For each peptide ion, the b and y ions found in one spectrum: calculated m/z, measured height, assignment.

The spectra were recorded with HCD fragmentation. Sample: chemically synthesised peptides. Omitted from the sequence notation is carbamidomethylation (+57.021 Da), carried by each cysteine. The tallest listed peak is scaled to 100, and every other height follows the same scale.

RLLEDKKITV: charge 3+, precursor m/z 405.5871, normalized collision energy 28
118.086	65	y1
219.134	46	y2
256.663	1	b4^2
270.192	55	b2
294.708	27	y5^2
332.218	3	y3
352.221	67	y6^2
383.277	94	b3
416.742	2	y7^2
442.272	69	b7^2
460.313	26	y4
473.284	3	y8^2
498.814	99	b8^2
512.319	100	b4
529.826	2	y9^2
549.338	100	b9^2
588.408	11	y5
627.346	83	b5
703.435	11	y6
755.441	30	b6
832.477	3	y7
883.536	10	b7

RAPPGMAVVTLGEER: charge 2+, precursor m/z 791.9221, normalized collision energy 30
175.119	49	y1
228.146	44	b2
304.162	100	y2
390.713	4	b8^2
490.226	4	y4
490.771	6	b10^2
678.353	73	y13^2
681.350	5	b7
713.872	5	y14^2
780.419	15	b8
803.426	5	y7
879.487	17	b9
980.535	14	b10
1093.619	12	b11
1150.640	6	b12
1258.646	14	y12
1279.683	68	b13
1355.699	66	y13
1408.725	28	b14
1426.736	40	y14

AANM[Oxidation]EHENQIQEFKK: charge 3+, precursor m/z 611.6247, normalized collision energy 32
143.081	46	b2
147.113	19	y1
257.124	7	b3
275.208	20	y2
340.192	7	y5^2
396.734	6	y6^2
404.160	3	b4
422.276	28	y3
457.177	9	b8^2
521.206	25	b9^2
551.319	28	y4
650.836	26	y10^2
670.261	2	b6
679.377	74	y5
715.357	18	y11^2
788.875	28	y12^2
792.461	40	y6
799.304	7	b7
845.896	100	y13^2
881.415	32	y14^2
913.347	12	b8
920.520	8	y7
1034.563	14	y8
1041.405	23	b9
1154.490	5	b10
1163.605	8	y9
1300.664	5	y10

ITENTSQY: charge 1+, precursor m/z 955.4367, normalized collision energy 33
182.081	13	y1
215.139	99	b2
310.140	87	y2
344.182	26	b3
397.172	22	y3
458.225	59	b4
559.272	100	b5
612.262	16	y5
646.304	32	b6
774.363	30	b7

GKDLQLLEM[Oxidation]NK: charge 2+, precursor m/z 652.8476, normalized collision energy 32
147.113	17	y1
186.124	100	b2
261.156	33	y2
301.151	88	b3
408.191	49	y3
414.235	52	b4
537.234	61	y4
542.293	23	b5
624.337	10	y10^2
650.318	80	y5
655.377	30	b6
763.402	83	y6
768.461	20	b7
891.460	42	y7
897.504	12	b8
1004.544	32	y8
1044.539	4	b9
1119.571	55	y9
1158.582	4	b10

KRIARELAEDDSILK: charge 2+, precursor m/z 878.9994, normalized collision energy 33
147.113	13	y1
260.197	19	y2
285.203	6	b2
373.281	3	y3
460.313	16	y4
534.320	7	b9^2
575.340	16	y5
591.833	52	b10^2
625.426	3	b5
649.347	100	b11^2
690.367	4	y6
692.863	19	b12^2
749.405	25	b13^2
805.947	37	b14^2
814.952	82	y14^2
1067.632	3	b9
1182.659	9	b10
1297.686	4	b11
1472.796	3	y13

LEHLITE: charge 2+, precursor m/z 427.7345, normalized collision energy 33
148.060	57	y1
243.134	3	b2
249.108	36	y2
354.208	1	b6^2
380.193	100	b3
493.277	51	b4
606.361	12	b5
707.409	2	b6

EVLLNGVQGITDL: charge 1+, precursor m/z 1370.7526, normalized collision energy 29
342.202	55	b3
626.351	55	b6
646.341	100	y6
725.419	50	b7
802.430	21	y8
910.499	69	b9
1023.583	37	b10

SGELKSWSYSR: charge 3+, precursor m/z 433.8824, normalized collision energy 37
145.061	25	b2
175.119	26	y1
262.151	22	y2
274.103	10	b3
425.214	25	y3
457.230	7	y7^2
512.246	55	y4
515.282	5	b5
602.314	4	b6
698.326	31	y5
785.358	100	y6
913.453	19	y7
1026.537	3	y8

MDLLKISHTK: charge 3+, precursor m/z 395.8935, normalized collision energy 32
147.113	32	y1
193.113	2	y3^2
236.629	3	y4^2
247.075	44	b2
248.160	49	y2
293.171	3	y5^2
357.219	26	y6^2
357.715	9	b6^2
360.159	17	b3
385.219	32	y3
413.761	23	y7^2
470.303	16	y8^2
472.251	78	y4
527.816	30	y9^2
585.336	100	y5
713.430	78	y6
714.422	28	b6
826.515	31	y7

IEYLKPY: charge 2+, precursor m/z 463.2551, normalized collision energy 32
182.081	9	y1
243.134	59	b2
279.134	100	y2
342.192	1	y5^2
406.197	20	b3
407.229	50	y3
520.313	10	y4
683.376	25	y5
812.419	15	y6

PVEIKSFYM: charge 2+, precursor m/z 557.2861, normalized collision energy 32
150.058	60	y1
197.128	100	b2
313.122	55	y2
326.171	79	b3
439.255	26	b4
654.382	15	b6
675.317	52	y5
788.401	30	y6
801.451	16	b7
917.444	84	y7
964.514	12	b8
1016.512	33	y8

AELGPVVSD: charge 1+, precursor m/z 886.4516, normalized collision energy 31
201.087	27	b2
221.077	12	y2
314.171	15	b3
320.145	36	y3
371.193	33	b4
468.245	7	b5
516.266	100	y5
567.314	96	b6
573.288	38	y6
666.382	45	b7
686.372	26	y7
753.414	8	b8